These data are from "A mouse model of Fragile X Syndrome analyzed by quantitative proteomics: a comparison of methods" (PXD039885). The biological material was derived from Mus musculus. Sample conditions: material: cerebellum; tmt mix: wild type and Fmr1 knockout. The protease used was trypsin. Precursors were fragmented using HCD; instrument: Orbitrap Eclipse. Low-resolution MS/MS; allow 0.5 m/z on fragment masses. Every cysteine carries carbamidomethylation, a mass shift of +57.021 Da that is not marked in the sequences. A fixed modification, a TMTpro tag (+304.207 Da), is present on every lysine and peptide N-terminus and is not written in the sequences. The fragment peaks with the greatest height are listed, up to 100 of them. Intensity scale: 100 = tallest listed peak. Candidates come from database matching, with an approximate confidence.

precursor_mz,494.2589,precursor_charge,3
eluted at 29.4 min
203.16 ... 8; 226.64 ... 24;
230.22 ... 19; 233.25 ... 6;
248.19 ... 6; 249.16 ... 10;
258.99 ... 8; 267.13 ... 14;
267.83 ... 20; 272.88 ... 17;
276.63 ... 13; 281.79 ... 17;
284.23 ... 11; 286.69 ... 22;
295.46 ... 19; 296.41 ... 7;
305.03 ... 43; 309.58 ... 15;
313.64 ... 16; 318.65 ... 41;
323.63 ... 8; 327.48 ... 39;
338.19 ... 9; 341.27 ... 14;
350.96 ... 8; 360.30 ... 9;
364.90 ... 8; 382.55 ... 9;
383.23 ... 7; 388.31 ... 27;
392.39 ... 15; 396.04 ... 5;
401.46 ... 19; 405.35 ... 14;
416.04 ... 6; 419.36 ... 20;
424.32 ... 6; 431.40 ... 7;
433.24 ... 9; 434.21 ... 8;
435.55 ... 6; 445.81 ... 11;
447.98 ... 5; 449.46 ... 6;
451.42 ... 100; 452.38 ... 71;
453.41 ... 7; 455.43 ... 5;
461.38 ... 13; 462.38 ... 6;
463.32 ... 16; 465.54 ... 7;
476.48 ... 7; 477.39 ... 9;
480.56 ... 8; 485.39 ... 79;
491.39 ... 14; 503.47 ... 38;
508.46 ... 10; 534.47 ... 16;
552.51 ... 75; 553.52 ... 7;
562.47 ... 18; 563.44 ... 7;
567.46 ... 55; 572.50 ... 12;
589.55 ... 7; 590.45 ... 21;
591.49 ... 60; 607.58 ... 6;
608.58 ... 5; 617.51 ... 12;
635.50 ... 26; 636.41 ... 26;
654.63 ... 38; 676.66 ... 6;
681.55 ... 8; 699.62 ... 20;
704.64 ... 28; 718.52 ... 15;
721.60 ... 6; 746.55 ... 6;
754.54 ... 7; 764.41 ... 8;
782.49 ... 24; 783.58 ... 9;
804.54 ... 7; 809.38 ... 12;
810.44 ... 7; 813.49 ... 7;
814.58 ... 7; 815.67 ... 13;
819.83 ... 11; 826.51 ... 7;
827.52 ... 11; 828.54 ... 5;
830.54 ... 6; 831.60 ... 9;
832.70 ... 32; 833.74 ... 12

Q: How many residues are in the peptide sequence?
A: 7 residues.

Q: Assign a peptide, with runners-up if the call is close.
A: M[Oxidation]DSQM[Oxidation]TK
Estimated confidence: 99%

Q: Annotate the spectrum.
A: 451.42 = y(1), 552.51 = y(2), 699.62 = y(3), 827.52 = y(4), 567.46 = b(2), 782.49 = b(4), 534.47 = y(2)-H2O, 681.55 = y(3)-H2O, 636.41 = b(3)-H2O, 553.52 = y(2) M+1, 783.58 = b(4) M+1, 828.54 = y(4) M+1

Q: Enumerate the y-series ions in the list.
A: y1, y2, y3 and y4.

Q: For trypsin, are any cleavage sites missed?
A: Zero missed sites.

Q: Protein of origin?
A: Syntaxin-1B (Stx1b, P61264), residues 182 to 188.